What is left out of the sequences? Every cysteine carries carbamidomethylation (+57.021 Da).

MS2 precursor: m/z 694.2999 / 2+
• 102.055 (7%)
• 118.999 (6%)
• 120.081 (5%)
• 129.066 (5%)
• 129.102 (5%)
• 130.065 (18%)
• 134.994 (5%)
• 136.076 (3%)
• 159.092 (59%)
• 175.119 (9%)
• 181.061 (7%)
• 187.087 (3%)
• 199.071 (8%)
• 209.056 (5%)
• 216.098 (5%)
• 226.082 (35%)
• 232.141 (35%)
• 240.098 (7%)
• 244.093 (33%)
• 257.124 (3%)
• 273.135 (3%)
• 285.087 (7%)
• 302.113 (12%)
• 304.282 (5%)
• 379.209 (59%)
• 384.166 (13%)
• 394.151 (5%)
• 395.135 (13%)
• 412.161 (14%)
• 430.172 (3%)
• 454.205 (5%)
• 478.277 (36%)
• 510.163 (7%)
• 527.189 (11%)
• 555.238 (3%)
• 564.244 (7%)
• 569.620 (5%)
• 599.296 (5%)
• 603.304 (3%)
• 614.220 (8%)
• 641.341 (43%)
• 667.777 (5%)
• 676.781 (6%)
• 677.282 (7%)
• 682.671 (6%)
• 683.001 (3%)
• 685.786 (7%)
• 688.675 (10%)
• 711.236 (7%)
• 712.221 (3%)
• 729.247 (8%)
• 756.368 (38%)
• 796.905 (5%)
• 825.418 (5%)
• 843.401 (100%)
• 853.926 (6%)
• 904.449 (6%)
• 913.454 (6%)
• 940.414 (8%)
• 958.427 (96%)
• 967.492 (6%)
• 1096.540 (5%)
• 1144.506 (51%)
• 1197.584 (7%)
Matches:
1. ENWDSDYVFGR (secure)
Formula: C62H82N16O21 | Calculated mass: 1386.5840 Da | Explained intensity: 74% | From protein: Zinc finger protein 28 homolog (ZFP28, Q8NHY6) | Species: Homo sapiens
Annotated peaks:
| m/z | ion |
|---|---|
| 175.119 | y1 |
| 232.141 | y2 |
| 379.209 | y3 |
| 478.277 | y4 |
| 641.341 | y5 |
| 756.368 | y6 |
| 843.401 | y7 |
| 958.427 | y8 |
| 1144.506 | y9 |
| 244.093 | b2 |
| 430.172 | b3 |
| 940.414 | y8-H2O |
| 564.244 | y9-NH3++ |
| 226.082 | b2-H2O |
| 412.161 | b3-H2O |
| 527.189 | b4-H2O |
| 614.220 | b5-H2O |
| 729.247 | b6-H2O |
| 102.055 | a1 |
| 216.098 | a2 |
| 685.786 | precursor-NH3++ |
| 302.113 | internal WD |
| 120.081 | imm F |
| 136.076 | imm Y |
| 159.092 | imm W |

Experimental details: Source species: Homo sapiens. Experimental condition: strain: U2OS; material: cells; method: Q Exactive HF; fraction: F1. Proteins were cut into peptides with trypsin. Fragmented using HCD.